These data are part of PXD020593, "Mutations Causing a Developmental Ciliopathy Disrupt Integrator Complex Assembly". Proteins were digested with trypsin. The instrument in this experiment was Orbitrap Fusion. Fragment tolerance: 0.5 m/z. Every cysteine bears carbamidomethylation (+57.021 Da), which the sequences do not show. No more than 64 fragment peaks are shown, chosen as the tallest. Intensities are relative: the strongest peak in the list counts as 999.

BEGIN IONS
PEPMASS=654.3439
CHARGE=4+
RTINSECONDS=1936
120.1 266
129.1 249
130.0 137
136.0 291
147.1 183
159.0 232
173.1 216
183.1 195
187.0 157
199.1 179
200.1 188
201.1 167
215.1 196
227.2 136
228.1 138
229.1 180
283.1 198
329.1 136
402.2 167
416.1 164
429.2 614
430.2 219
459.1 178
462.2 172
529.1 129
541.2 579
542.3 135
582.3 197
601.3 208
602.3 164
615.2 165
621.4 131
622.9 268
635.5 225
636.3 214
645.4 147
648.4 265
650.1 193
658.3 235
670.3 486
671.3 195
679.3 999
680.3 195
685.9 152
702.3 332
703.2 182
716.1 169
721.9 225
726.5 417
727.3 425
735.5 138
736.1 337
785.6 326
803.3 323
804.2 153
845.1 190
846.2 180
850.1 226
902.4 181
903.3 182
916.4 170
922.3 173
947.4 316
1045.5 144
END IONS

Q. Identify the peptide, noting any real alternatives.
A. DYHLLREDLDSLVELTSWPGKK - very high

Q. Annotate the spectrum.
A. y_1 at 147.1; y_4 at 429.2; y_4++ at 215.1; y_5 at 615.2; y_6 at 702.3; y_7 at 803.3; y_7++ at 402.2; y_8 at 916.4; y_9 at 1045.5; b_3 at 416.1; b_4 at 529.1; b_11++ at 679.3; b_12++ at 736.1; b_13++ at 785.6; b_14++ at 850.1; b_11-H2O++ at 670.3; Y immonium at 136.0; W immonium at 159.0; y_4 M+1 at 430.2; y_6 M+1 at 703.2; y_7 M+1 at 804.2

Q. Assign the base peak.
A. Identity of m/z 679.3: b_11++ - the first 11 residues (DYHLLREDLDS), charge 2+.